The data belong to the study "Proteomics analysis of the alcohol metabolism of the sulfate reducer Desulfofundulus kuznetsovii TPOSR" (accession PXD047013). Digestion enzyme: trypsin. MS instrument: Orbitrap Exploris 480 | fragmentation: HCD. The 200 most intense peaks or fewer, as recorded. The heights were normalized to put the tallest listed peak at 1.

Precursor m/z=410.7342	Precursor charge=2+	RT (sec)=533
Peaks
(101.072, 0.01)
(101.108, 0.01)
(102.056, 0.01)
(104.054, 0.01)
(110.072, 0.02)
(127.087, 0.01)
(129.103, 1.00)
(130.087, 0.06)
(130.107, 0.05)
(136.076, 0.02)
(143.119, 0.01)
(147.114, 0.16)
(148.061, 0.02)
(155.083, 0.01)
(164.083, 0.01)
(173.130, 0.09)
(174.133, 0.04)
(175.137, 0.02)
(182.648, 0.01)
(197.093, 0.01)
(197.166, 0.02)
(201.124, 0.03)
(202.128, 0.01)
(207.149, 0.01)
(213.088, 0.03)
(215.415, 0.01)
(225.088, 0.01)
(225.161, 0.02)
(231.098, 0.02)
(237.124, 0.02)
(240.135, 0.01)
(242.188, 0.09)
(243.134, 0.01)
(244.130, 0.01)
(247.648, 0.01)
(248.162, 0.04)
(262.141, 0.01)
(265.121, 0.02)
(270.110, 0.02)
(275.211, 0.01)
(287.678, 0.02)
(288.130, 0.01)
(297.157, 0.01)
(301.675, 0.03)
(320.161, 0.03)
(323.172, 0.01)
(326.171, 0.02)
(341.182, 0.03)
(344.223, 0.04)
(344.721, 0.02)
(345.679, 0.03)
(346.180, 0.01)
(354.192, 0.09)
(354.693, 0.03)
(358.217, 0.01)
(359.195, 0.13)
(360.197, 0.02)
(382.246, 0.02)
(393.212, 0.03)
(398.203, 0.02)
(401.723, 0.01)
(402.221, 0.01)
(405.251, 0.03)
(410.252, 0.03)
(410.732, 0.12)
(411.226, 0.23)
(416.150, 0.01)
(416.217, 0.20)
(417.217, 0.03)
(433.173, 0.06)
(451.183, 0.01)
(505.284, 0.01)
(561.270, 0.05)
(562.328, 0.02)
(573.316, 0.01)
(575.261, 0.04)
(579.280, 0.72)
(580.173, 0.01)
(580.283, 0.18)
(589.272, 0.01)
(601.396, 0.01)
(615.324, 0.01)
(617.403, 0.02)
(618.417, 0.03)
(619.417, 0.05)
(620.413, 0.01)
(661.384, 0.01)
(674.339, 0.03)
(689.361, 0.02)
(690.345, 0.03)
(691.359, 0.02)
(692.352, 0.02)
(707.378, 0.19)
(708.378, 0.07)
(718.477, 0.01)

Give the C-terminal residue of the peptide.
Lysine, symbol K.

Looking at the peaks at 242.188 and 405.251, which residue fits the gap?
With a residue mass of 163.063, tyrosine (Y) matches the gap of 163.063.

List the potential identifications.
LKYGPDK 99%

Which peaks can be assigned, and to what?
ion	m/z
y1-H2O	129.103
y5	579.280
y4	416.217
y6	707.378
y5 isotope	580.283
y1	147.114
y3	359.195
precursor^2	410.732
y6^2	354.192
b2	242.188
y6 isotope	708.378
y1-NH3	130.087
internal YGPD	433.173
y5-H2O	561.270
y1-H2O isotope	130.107
y6^2 isotope	354.693
y6-NH3^2	345.679
internal PD	213.088
y3-H2O	341.182
y4 isotope	417.217
b3	405.251
y6-NH3	690.345
y4-H2O	398.203
y3 isotope	360.197
imm(Y)	136.076
b2-NH3	225.161
internal GPD	270.110
y6-H2O	689.361
y2	262.141
internal GP	155.083
internal GP-CO	127.087
y6-NH3^2 isotope	346.180
precursor-NH3^2	402.221
imm(K)	101.108
y2-H2O	244.130

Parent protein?
Small ribosomal subunit protein uS8 (rpsH, A0A1M6G948, Desulfofundulus thermosubterraneus), residues 64 to 70.

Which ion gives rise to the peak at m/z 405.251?
The peak at m/z 405.251 is assigned to b3, which represents the first 3 residues (LKY), charge 1+.

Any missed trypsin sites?
1 left uncut: after K2.

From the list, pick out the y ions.
y1, y2, y3, y4, y5 and y6.